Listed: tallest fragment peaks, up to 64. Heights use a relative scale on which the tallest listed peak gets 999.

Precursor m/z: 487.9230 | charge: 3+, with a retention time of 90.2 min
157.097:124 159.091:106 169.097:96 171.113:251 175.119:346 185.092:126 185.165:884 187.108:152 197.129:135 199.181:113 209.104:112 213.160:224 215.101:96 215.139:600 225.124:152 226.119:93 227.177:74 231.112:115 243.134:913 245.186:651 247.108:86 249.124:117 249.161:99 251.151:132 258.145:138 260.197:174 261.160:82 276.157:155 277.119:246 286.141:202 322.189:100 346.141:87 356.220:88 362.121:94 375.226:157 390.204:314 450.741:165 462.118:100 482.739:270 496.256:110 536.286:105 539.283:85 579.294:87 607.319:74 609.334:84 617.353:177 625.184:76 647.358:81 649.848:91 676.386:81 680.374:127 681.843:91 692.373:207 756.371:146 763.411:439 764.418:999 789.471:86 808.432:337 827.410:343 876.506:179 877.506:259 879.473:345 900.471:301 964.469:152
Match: VADVLHALM[Oxidation]SAYR
Assignment confidence: very strong, 99%
Formula: C64H104N18O19S
Precursor error: +1.8 ppm
Matched intensity: 26%
Bonds covered: 9 of 12
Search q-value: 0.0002
Observed mass: 1460.747 Da
Fragment annotation: 175.119 -> y(1) +R, 496.256 -> y(4) +SAY, 756.371 -> y(6) +LM[Oxidation], 827.410 -> y(7) +A, 964.469 -> y(8) +H, 482.739 -> y(8)^2, 539.283 -> y(9)^2 +L, 681.843 -> y(12)^2 +ADV, 171.113 -> b(2) +VA, 286.141 -> b(3) +D, 579.294 -> y(5)-CH4SO, 692.373 -> y(6)-CH4SO, 763.411 -> y(7)-CH4SO, 900.471 -> y(8)-CH4SO, 450.741 -> y(8)-CH4SO^2, 649.848 -> y(12)-CH4SO^2, 258.145 -> a(3)

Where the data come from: The sample was sourced from Bombyx mori. The proteins were cleaved with trypsin. Tandem mass spectra were obtained on Orbitrap Exploris 480 by means of HCD fragmentation.